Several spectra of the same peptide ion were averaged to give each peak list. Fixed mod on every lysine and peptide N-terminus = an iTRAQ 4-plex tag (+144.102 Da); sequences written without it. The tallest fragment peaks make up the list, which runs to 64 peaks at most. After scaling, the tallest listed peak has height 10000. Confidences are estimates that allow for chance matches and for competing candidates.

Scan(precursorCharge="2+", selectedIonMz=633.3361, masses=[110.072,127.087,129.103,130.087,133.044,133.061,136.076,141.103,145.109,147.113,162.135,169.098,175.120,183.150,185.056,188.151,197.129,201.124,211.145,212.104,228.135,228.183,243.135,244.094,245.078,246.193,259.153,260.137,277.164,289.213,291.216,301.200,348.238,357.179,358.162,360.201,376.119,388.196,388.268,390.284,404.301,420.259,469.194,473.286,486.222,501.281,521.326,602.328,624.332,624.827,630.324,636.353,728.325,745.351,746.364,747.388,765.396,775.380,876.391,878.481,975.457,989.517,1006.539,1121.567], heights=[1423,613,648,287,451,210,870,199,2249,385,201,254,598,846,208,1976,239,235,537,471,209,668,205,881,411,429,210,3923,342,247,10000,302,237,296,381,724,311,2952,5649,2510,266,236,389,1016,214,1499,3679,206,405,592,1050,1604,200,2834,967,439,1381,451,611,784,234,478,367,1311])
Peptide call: DQLEDMVK (prob. 99%)
PTMs: only the fixed ones; Formula: C48[13C]6H92N12[15N]2O18S; Calculated monoisotopic mass: 1264.6577 Da; Explained intensity: 65%; Order not fixed by the main ion series: none
Peak labels: 145.11 [cleaved tag], 243.14 [int(LE)], 245.08 [int(ED)], 260.14 [b(1)], 291.22 [y(1)], 358.16 [int(LED)], 360.20 [a(2)], 376.12 [int(EDM)], 388.20 [b(2)], 390.28 [y(2)], 473.29 [a(3)], 486.22 [int(QLED)], 501.28 [b(3)], 521.33 [y(3)], 602.33 [a(4)], 624.33 [p-H2O++], 624.83 [p-NH3++], 630.32 [b(4)], 636.35 [y(4)], 728.33 [b(5)-NH3], 745.35 [b(5)], 746.36 [b(5) isotope], 747.39 [y(5)-H2O], 765.40 [y(5)], 876.39 [b(6)], 878.48 [y(6)], 975.46 [b(7)], 989.52 [y(7)-NH3], 1006.54 [y(7)]

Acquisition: Species of origin: Plasmodium falciparum. The experiment used HCD for fragmentation.